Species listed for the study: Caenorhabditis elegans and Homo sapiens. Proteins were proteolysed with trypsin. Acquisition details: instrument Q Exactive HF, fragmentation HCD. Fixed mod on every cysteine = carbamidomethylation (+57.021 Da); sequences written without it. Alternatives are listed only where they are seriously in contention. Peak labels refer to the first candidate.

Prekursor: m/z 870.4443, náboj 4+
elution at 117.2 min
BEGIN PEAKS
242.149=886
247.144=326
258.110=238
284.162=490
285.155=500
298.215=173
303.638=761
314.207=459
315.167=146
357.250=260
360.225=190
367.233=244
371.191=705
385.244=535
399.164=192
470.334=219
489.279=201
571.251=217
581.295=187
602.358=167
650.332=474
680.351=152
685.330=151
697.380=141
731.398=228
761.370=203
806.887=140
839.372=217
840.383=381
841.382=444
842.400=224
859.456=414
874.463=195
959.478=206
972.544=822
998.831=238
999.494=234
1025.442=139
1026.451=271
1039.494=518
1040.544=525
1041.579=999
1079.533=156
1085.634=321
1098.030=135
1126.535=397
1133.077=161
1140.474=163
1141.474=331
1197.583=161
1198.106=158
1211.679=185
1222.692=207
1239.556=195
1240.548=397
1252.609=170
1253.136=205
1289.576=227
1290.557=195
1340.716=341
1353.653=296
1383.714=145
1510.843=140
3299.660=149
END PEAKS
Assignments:
242.149 → b2
315.167 → int SQV
371.191 → b3
399.164 → int SHSS
489.279 → y4
602.358 → y5
731.398 → y6
806.887 → b14^2
859.456 → y7
959.478 → b25^3
972.544 → y8
998.831 → y26^3
1079.533 → y28^3
1085.634 → y9
1197.583 → b10-NH3
1222.692 → y10
1252.609 → y22-NH3^2
Rank 1: IQELTQMLQESHSSLVSTNEHLLQELSQVR selected as M+1 - 45% / IQELTQMLQESHSSLVSTN(+0.98)EHLLQELSQVR - 40%
Deamidation and a 13C precursor both add about 1 Da.
Protein's organism: Homo sapiens